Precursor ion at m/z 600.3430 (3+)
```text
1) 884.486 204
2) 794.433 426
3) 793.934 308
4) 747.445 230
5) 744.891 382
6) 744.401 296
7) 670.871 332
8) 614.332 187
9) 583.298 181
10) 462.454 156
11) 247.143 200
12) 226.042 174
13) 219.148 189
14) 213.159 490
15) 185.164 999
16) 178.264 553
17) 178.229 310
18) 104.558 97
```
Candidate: VIVFIDEVHM[Oxidation]LLGLGK - 90%
Modifications: oxidation on M10; Formula: C84H139N19O22S; Calculated mass: 1798.0063 Da; Mass error: +0.5 ppm; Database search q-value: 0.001; Observed mass: 1798.007 Da; Order taken from the database: V1-I2, D6-V8, M10-K16
Peak assignments:
  185.164 a2
  213.159 b2
  794.433 y14++ M+1
  670.871 y12++
  793.934 y14++
  744.401 y13++
  747.445 y7
  884.486 y8
  247.143 VF internal
  219.148 VF-CO internal
  614.332 y11++

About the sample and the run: Sample details: organism: Saccharomyces cerevisiae. Cleaved with trypsin. How were the ions fragmented? By HCD.